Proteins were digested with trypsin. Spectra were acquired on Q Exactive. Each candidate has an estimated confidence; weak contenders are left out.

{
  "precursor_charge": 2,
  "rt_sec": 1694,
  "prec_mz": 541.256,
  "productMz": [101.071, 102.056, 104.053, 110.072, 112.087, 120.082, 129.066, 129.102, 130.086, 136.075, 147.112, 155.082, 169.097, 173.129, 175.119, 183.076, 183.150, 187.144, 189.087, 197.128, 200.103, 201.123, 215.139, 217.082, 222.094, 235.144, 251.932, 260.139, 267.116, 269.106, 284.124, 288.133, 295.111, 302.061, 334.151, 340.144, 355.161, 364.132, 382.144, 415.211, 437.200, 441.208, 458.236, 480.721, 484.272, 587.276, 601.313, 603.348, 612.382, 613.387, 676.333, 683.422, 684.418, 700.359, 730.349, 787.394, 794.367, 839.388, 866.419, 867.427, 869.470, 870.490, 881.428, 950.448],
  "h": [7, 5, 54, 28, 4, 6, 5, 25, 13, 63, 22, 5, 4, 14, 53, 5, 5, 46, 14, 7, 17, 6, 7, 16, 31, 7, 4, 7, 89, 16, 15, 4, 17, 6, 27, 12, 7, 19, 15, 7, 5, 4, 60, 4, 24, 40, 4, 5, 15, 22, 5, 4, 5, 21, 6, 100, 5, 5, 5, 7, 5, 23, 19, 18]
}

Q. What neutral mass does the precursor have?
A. The m/z less the proton mass (1.00728), all multiplied by 2, is 1080.497 Da.

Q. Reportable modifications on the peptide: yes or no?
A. Nope.

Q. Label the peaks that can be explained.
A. 175.119 = y1 +R; 458.236 = y4 +PAD; 587.276 = y5 +E; 700.359 = y6 +I; 787.394 = y7 +S; 950.448 = y8 +Y; 295.111 = b2 +MY; 382.144 = b3 +S; 441.208 = y4-NH3; 364.132 = b3-H2O; 267.116 = a2; 169.097 = internal-PA; 173.129 = internal-SI-CO; 201.123 = internal-SI; 284.124 = internal-PAD; 102.056 = immonium E; 104.053 = immonium M; 112.087 = immonium R-NH3; 136.075 = immonium Y

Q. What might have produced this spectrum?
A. MYSIEPADR, 90%